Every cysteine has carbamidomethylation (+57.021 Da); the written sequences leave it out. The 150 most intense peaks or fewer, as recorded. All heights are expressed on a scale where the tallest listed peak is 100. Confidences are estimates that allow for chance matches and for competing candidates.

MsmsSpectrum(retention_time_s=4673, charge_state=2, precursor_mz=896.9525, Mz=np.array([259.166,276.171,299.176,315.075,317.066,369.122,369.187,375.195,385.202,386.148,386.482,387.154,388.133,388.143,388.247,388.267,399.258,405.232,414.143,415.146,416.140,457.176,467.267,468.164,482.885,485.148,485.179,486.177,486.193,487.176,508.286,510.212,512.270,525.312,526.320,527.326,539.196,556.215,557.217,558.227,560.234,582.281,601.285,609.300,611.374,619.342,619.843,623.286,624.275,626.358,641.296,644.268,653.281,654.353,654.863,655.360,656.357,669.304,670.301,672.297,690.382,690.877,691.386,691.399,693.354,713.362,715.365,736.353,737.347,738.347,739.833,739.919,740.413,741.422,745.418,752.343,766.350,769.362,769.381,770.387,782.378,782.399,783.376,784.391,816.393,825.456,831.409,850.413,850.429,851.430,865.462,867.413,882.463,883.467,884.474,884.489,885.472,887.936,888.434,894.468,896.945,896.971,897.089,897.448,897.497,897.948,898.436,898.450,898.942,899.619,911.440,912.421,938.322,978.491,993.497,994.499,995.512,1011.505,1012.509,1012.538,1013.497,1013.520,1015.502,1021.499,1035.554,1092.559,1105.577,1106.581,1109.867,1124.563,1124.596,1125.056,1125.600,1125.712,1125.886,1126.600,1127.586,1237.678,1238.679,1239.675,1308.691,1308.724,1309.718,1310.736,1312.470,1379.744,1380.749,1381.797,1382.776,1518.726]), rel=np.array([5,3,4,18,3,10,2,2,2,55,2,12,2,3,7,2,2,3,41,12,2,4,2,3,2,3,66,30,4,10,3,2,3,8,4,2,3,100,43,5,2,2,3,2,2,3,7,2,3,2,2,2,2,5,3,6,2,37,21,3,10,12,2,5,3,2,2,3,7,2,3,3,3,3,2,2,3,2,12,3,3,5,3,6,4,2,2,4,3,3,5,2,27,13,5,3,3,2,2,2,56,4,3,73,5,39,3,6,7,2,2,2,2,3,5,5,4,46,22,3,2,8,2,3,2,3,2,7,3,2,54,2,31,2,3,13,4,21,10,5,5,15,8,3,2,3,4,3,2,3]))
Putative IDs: {"CGN[Ammonia-loss]VAAILELDEHLQK": 0.75}
Peak labels:
315.075	b(3)
386.148	a(4)
387.154	a(4) isotope
388.247	y(3)
414.143	b(4)
415.146	b(4) isotope
485.179	b(5)
508.286	y(4)-NH3
525.312	y(4)
526.320	y(4) isotope
527.326	y(4) 2nd isotope
539.196	b(6)-NH3
556.215	b(6)
557.217	b(6) isotope
619.342	y(10) 2+
654.353	y(5)
654.863	y(11) 2+
669.304	b(7)
690.382	y(12) 2+
739.919	y(13) 2+
752.343	y(6)-NH3
769.381	y(6)
770.387	y(6) isotope
782.378	b(8)
882.463	y(7)
883.467	y(7) isotope
884.474	y(7) 2nd isotope
885.472	y(7) 3rd isotope
887.936	precursor-H2O 2+
888.434	precursor-H2O 2+ isotope
896.945	precursor 2+
897.448	precursor 2+ isotope
897.948	precursor 2+ 2nd isotope
898.450	precursor 2+ 3rd isotope
911.440	b(9)
993.497	y(8)-H2O
994.499	y(8)-H2O isotope
1011.505	y(8)
1012.509	y(8) isotope
1013.520	y(8) 2nd isotope
1106.581	y(9)-H2O
1124.596	y(9)
1125.600	y(9) isotope
1126.600	y(9) 2nd isotope
1237.678	y(10)
1238.679	y(10) isotope
1239.675	y(10) 2nd isotope
1308.724	y(11)
1309.718	y(11) isotope
1379.744	y(12)
1380.749	y(12) isotope
1518.726	b(14)

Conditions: The sample was prepared from Homo sapiens. Experimental condition: material: esophagogastric junction tissue. Digested with trypsin. The data come from autoflex.